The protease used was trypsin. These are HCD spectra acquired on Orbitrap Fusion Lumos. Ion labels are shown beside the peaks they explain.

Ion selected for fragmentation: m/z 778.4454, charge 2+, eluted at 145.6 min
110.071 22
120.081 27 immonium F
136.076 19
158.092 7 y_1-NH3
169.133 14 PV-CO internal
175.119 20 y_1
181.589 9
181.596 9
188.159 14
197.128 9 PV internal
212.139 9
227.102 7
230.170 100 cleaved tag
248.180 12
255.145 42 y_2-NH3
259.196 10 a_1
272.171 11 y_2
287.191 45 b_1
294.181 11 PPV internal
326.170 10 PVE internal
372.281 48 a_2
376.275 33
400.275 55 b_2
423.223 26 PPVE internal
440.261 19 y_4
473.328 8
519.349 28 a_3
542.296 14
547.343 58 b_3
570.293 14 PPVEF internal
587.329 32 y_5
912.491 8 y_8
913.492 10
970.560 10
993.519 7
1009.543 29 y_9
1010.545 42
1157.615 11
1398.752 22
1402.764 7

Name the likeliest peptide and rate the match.
[TMT6plex]-GLFPPVEFPAPR [almost certain]